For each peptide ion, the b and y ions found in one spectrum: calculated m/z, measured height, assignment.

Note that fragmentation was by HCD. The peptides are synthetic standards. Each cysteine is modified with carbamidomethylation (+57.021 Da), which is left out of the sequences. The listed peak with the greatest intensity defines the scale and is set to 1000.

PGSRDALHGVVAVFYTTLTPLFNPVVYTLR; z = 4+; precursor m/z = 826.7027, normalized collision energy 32
mz 175.119; relInt 90; label y1 / mz 389.251; relInt 30; label y3 /
mz 417.714; relInt 80; label b8++ / mz 424.255; relInt 80; label y7++ /
mz 446.225; relInt 290; label b9++ / mz 495.759; relInt 320; label b10++ /
mz 513.242; relInt 40; label b5 / mz 545.294; relInt 410; label b11++ /
mz 552.314; relInt 130; label y4 / mz 580.812; relInt 860; label b12++ /
mz 630.346; relInt 980; label b13++ / mz 651.382; relInt 190; label y5 /
mz 659.880; relInt 170; label y11++ / mz 662.686; relInt 80; label b19+++ /
mz 697.363; relInt 100; label b7 / mz 703.881; relInt 940; label b14++ /
mz 710.403; relInt 50; label y12++ / mz 750.451; relInt 80; label y6 /
mz 785.412; relInt 390; label b15++ / mz 834.422; relInt 110; label b8 /
mz 835.936; relInt 130; label b16++ / mz 847.504; relInt 720; label y7 /
mz 886.460; relInt 150; label b17++ / mz 891.443; relInt 40; label b9 /
mz 943.002; relInt 80; label b18++ / mz 949.525; relInt 150; label y16++ /
mz 961.547; relInt 420; label y8 / mz 972.520; relInt 70; label b27+++ /
mz 990.512; relInt 90; label b10 / mz 993.526; relInt 80; label b19++ /
mz 1089.580; relInt 90; label b11 / mz 1108.112; relInt 30; label y19++ /
mz 1108.615; relInt 340; label y9 / mz 1160.617; relInt 60; label b12 /
mz 1221.699; relInt 70; label y10 / mz 1259.686; relInt 40; label b13 /
mz 1318.752; relInt 1000; label y11 / mz 1406.754; relInt 50; label b14 /
mz 1419.799; relInt 170; label y12

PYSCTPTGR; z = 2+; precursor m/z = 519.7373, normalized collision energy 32
mz 175.119; relInt 30; label y1 / mz 232.140; relInt 10; label y2 /
mz 261.123; relInt 210; label b2 / mz 348.155; relInt 80; label b3 /
mz 430.241; relInt 190; label y4 / mz 471.211; relInt 10; label y8++ /
mz 531.289; relInt 100; label y5 / mz 609.234; relInt 10; label b5 /
mz 691.319; relInt 170; label y6 / mz 778.351; relInt 1000; label y7 /
mz 941.415; relInt 460; label y8

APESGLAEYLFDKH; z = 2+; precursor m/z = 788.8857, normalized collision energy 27
mz 156.077; relInt 1000; label y1 / mz 169.097; relInt 300; label b2 /
mz 284.172; relInt 340; label y2 / mz 298.140; relInt 250; label b3 /
mz 385.172; relInt 120; label b4 / mz 399.199; relInt 190; label y3 /
mz 442.193; relInt 110; label b5 / mz 546.267; relInt 260; label y4 /
mz 555.277; relInt 340; label b6 / mz 568.293; relInt 10; label y9++ /
mz 596.803; relInt 20; label y10++ / mz 626.314; relInt 160; label b7 /
mz 640.320; relInt 200; label y11++ / mz 659.351; relInt 180; label y5 /
mz 704.841; relInt 180; label y12++ / mz 753.367; relInt 1000; label y13++ /
mz 755.357; relInt 180; label b8 / mz 822.414; relInt 270; label y6 /
mz 918.420; relInt 120; label b9 / mz 951.457; relInt 270; label y7 /
mz 1022.494; relInt 490; label y8 / mz 1031.504; relInt 140; label b10 /
mz 1135.578; relInt 140; label y9 / mz 1178.573; relInt 60; label b11 /
mz 1192.600; relInt 220; label y10 / mz 1279.632; relInt 330; label y11 /
mz 1293.600; relInt 170; label b12 / mz 1408.674; relInt 190; label y12 /
mz 1421.695; relInt 160; label b13

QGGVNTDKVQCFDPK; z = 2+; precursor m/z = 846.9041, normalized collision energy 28
mz 147.113; relInt 31; label y1 / mz 243.109; relInt 21; label b3 /
mz 244.166; relInt 1000; label y2 / mz 342.177; relInt 41; label b4 /
mz 359.193; relInt 31; label y3 / mz 666.292; relInt 31; label y5 /
mz 672.295; relInt 21; label b7 / mz 676.319; relInt 31; label y11++ /
mz 725.325; relInt 21; label b13++ / mz 725.853; relInt 31; label y12++ /
mz 782.875; relInt 41; label y14++ / mz 794.350; relInt 41; label y6 /
mz 800.390; relInt 21; label b8 / mz 893.419; relInt 72; label y7 /
mz 899.458; relInt 21; label b9 / mz 1021.514; relInt 21; label y8 /
mz 1027.517; relInt 31; label b10 / mz 1136.541; relInt 21; label y9 /
mz 1237.588; relInt 41; label y10 / mz 1334.616; relInt 41; label b12 /
mz 1351.631; relInt 62; label y11 / mz 1449.643; relInt 361; label b13

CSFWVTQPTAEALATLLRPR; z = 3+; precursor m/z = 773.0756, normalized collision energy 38
mz 175.119; relInt 130; label y1 / mz 248.070; relInt 390; label b2 /
mz 272.172; relInt 170; label y2 / mz 395.138; relInt 540; label b3 /
mz 428.273; relInt 20; label y3 / mz 505.827; relInt 120; label y9++ /
mz 541.357; relInt 20; label y4 / mz 570.348; relInt 30; label y10++ /
mz 581.218; relInt 90; label b4 / mz 605.867; relInt 40; label y11++ /
mz 654.441; relInt 40; label y5 / mz 656.391; relInt 70; label y12++ /
mz 680.286; relInt 40; label b5 / mz 704.917; relInt 1000; label y13++ /
mz 755.489; relInt 60; label y6 / mz 768.946; relInt 140; label y14++ /
mz 819.470; relInt 670; label y15++ / mz 826.526; relInt 100; label y7 /
mz 869.005; relInt 520; label y16++ / mz 939.610; relInt 90; label y8 /
mz 962.044; relInt 280; label y17++ / mz 1010.647; relInt 110; label y9 /
mz 1035.578; relInt 90; label y18++ / mz 1079.094; relInt 20; label y19++ /
mz 1139.690; relInt 60; label y10 / mz 1210.727; relInt 40; label y11 /
mz 1311.774; relInt 40; label y12 / mz 1408.827; relInt 140; label y13